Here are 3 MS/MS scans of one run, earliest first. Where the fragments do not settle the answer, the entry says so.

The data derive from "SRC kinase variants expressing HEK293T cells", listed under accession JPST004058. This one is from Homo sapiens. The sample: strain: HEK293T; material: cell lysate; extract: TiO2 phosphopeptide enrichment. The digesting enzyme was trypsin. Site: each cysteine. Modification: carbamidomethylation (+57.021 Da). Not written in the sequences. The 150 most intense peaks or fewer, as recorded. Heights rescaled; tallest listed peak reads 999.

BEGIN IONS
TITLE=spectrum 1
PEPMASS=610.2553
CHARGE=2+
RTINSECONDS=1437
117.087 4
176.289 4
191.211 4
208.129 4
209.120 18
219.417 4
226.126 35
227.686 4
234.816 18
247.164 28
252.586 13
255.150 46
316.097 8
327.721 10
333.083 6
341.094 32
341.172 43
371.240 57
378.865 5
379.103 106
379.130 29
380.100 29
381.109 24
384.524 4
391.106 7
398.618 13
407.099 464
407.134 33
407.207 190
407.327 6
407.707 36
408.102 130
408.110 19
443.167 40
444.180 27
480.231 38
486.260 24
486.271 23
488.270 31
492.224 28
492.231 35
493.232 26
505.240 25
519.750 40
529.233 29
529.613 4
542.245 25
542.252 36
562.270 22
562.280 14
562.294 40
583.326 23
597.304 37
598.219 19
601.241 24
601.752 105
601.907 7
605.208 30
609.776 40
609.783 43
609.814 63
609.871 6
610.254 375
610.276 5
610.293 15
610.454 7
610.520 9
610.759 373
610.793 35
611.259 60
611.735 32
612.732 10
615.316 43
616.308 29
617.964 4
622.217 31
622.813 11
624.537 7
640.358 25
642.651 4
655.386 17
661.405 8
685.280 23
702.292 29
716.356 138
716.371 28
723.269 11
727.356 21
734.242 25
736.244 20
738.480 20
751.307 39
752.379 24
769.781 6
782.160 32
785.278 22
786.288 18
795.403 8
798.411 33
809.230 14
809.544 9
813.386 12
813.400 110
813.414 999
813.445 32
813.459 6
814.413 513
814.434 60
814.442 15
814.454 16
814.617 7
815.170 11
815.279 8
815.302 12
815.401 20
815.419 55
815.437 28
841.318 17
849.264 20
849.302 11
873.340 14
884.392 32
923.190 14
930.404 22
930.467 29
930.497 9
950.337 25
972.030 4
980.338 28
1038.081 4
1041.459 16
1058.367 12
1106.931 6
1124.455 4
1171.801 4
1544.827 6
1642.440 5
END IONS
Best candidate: YY(ph)PTEDVPR
P(correct): 55%
Competing matches: Y(ph)YPTEDVPR - 40%
Annotation, taking the likeliest candidate: 371.240 is y3+ | 379.103 is a2+ | 407.099 is b2+ | 407.207 is y7++ | 407.707 is y7++ M+1 | 486.271 is y4+ | 542.245 is internal-PTEDV | 597.304 is y5-H2O+ | 601.241 is parent-H2O++ | 601.752 is parent-NH3++ | 605.208 is b4+ | 610.254 is parent++ | 615.316 is y5+ | 716.356 is y6+ | 734.242 is b5+ | 795.403 is y7-H2O+ | 813.414 is y7+ | 814.413 is y7+ M+1 | 849.264 is b6+

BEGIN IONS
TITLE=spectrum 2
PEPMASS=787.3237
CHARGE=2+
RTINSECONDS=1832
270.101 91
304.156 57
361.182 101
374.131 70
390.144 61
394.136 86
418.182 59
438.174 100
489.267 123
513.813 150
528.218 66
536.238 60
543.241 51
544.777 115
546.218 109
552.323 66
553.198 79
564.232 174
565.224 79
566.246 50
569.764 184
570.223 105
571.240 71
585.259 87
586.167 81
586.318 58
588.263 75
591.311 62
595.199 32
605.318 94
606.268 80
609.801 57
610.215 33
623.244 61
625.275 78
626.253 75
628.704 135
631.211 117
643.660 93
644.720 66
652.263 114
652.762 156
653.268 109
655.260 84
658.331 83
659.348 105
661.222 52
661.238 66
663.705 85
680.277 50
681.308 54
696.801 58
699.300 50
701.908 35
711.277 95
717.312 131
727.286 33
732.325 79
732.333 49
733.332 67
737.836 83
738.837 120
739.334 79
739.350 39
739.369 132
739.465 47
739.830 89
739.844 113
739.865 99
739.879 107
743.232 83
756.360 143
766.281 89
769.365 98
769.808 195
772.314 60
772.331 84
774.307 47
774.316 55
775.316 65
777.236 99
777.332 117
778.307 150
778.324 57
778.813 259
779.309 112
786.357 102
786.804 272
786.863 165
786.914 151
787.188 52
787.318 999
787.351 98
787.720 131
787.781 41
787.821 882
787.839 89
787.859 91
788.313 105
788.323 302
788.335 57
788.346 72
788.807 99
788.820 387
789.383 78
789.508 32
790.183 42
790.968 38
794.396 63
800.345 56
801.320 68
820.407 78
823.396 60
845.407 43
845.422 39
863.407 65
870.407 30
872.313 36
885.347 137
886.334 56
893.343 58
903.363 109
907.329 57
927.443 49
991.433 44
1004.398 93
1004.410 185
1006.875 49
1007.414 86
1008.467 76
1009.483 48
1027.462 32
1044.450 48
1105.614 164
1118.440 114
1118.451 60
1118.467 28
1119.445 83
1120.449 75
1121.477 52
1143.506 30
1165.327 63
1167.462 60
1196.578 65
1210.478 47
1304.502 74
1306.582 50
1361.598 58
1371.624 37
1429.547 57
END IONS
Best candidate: GPDWNTELY(ph)NER
P(correct): 99%
Competing matches: none in contention
Error: +5.2 ppm; Bonds covered: 7 of 11; Residues whose order the peaks leave open: G1-D3, Y9-N10, E11-R12
Annotation: 304.156 is y2+ | 438.174 is b4-H2O+ | 553.198 is b5-NH3+ | 570.223 is b5+ | 652.762 is y9++ | 653.268 is y9++ M+1 | 661.238 is y4+ | 774.316 is y5+ | 778.307 is parent-H2O++ | 778.813 is parent-NH3++ | 779.309 is parent-NH3++ M+1 | 787.318 is parent++ | 885.347 is y6-H2O+ | 886.334 is y6-NH3+ | 903.363 is y6+ | 1004.410 is y7+ | 1118.451 is y8+ | 1119.445 is y8+ M+1 | 1120.449 is y8+ M+2

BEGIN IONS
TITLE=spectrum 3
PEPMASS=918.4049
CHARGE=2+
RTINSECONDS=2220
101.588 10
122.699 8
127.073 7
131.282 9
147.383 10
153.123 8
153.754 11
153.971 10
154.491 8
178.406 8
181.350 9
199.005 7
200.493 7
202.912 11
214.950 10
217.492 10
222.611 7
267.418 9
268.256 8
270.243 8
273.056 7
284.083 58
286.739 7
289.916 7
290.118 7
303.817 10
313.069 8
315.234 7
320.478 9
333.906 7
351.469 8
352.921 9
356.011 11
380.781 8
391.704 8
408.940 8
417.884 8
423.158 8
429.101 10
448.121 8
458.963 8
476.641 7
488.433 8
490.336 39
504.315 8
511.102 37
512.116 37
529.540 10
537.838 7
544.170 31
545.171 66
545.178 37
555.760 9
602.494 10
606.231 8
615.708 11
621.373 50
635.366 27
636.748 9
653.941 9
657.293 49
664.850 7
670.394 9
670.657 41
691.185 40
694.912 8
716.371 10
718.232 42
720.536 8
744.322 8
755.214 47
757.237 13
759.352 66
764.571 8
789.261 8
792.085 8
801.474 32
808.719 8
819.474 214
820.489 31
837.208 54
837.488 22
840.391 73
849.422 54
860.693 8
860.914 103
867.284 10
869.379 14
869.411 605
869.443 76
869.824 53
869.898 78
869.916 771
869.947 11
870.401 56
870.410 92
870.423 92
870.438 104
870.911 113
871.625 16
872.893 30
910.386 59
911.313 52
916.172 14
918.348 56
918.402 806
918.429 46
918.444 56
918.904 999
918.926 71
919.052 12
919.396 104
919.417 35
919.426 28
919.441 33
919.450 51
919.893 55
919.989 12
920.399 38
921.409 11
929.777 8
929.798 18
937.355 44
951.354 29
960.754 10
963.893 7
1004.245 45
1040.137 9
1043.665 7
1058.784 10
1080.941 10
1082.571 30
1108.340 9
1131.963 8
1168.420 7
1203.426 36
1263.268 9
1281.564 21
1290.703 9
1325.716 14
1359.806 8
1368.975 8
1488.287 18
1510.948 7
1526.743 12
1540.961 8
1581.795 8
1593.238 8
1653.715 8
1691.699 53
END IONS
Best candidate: (ac)-S(ph)GDEMIFDPTMSKKK
P(correct): 90%
Competing matches: none in contention
Error: +3.8 ppm; Bonds covered: 4 of 14; Residues whose order the peaks leave open: S1-E4, M5-D8, P9-T10, S12-K15
Annotation: 284.083 is b3-H3PO4+ | 490.336 is y4+ | 511.102 is b4+ | 544.170 is b5-H3PO4+ | 621.373 is y5+ | 801.474 is y7-H2O+ | 819.474 is y7+ | 869.411 is parent-H3PO4++ | 918.402 is parent++ | 918.904 is parent++ M+1 | 1325.716 is y11+